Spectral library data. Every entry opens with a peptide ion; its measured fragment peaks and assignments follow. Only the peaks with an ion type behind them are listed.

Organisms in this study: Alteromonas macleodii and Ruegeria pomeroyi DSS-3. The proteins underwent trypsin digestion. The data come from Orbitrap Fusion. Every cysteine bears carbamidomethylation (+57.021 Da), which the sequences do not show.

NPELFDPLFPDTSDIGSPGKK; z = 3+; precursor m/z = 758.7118
195.076  19 "b2-NH3+"
212.103  33 "b2+"
283.176  25 "internal PGK"
314.134  15 "internal PDT"
324.119  16 "b3-NH3+"
341.146  29 "b3+"
429.282  44 "y4+"
454.230  22 "b4+"
516.195  16 "internal PDTSD"
573.334  31 "y6+"
601.303  52 "b5+"
674.839  17 "y13++"
686.416  23 "y7+"
716.320  40 "b6+"
801.442  14 "y8+"
813.378  15 "b7+"
888.470  53 "y9+"
926.460  21 "b8+"
989.520  98 "y10+"
1201.604  100 "y12+"
1348.686  18 "y13+"
How sure: almost certain

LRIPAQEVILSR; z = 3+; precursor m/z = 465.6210
158.092  12 "y1-NH3+"
175.119  40 "y1+"
185.164  15 "internal VI-CO"
199.180  13 "internal IL-CO"
201.123  26 "internal LS"
213.159  8 "internal VI"
227.174  12 "internal IL"
229.117  9 "internal EV"
240.668  9 "b4++"
245.124  19 "y2-NH3+"
253.166  23 "b2-NH3+"
262.150  22 "y2+"
270.192  21 "b2+"
358.208  12 "y3-NH3+"
375.234  66 "y3+"
383.276  39 "b3+"
404.737  7 "b7++"
488.319  100 "y4+"
523.371  26 "a5+"
551.367  55 "b5+"
587.386  46 "y5+"
651.429  9 "a6+"
679.424  30 "b6+"
698.415  7 "y6-H2O+"
716.429  40 "y6+"
780.472  19 "a7+"
791.439  9 "b7-NH3+"
808.466  51 "b7+"
827.462  7 "y7-NH3+"
907.536  10 "b8+"
How sure: almost certain

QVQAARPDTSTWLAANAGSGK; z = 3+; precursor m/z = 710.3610
159.092  93 "immonium W"
200.139  53 "a2+"
204.134  15 "y2+"
210.124  17 "b2-H2O+"
228.134  16 "b2+"
291.166  17 "y3+"
339.166  21 "b3-NH3+"
348.187  33 "y4+"
410.207  11 "b4-NH3+"
419.225  27 "y5+"
533.267  28 "y6+"
569.285  12 "b11-H2O++"
604.304  53 "y7+"
662.326  12 "b12-H2O++"
675.341  100 "y8+"
704.357  21 "precursor-H2O+++"
704.694  33 "precursor-NH3+++"
788.425  51 "y9+"
887.451  14 "y18++"
942.971  15 "y19-NH3++"
950.472  9 "b9-NH3+"
951.475  27 "y19++"
974.505  18 "y10+"
1137.565  11 "b11-H2O+"
1138.549  33 "b11-NH3+"
1155.580  15 "b11+"
1324.629  13 "b12-NH3+"
How sure: almost certain

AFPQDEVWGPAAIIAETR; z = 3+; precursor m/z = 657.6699
158.093  13 "y1-NH3+"
159.091  31 "immonium W"
175.119  58 "y1+"
191.118  34 "a2+"
226.118  47 "internal GPA"
240.134  21 "internal PAA"
276.166  36 "y2+"
341.145  24 "internal PQD"
470.185  30 "internal PQDE"
476.247  61 "y4+"
569.254  33 "internal PQDEV"
589.330  100 "y5+"
702.414  54 "y6+"
773.449  53 "y7+"
844.493  23 "y8+"
941.539  23 "y9+"
998.564  17 "y10+"
How sure: almost certain

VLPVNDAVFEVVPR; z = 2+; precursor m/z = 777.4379
169.133  74 "internal PV-CO"
171.112  3 "internal AV"
175.119  9 "y1+"
183.149  3 "internal LP-CO"
185.165  30 "a2+"
197.128  38 "internal PV"
211.144  4 "internal LP"
213.160  14 "b2+"
230.077  5 "internal ND"
255.145  9 "y2-NH3+"
272.171  32 "y2+"
277.118  3 "internal FE"
301.114  12 "internal NDA"
310.212  6 "b3+"
311.171  24 "internal PVN"
329.145  3 "internal VND"
371.240  19 "y3+"
376.189  3 "internal VFE"
400.182  8 "internal VNDA"
426.198  28 "internal PVND"
470.308  18 "y4+"
475.257  2 "internal VFEV"
497.235  20 "internal PVNDA"
596.303  12 "internal PVNDAV"
599.351  18 "y5+"
662.357  2 "y12-H2O++"
662.852  5 "y12-NH3++"
671.361  27 "y12++"
727.900  2 "y13++"
728.406  3 "y6-H2O+"
746.419  69 "y6+"
845.487  40 "y7+"
916.524  40 "y8+"
1031.551  29 "y9+"
1128.572  7 "y10-NH3+"
1145.594  100 "y10+"
1244.663  23 "y11+"
1324.693  2 "y12-NH3+"
1341.714  47 "y12+"
How sure: almost certain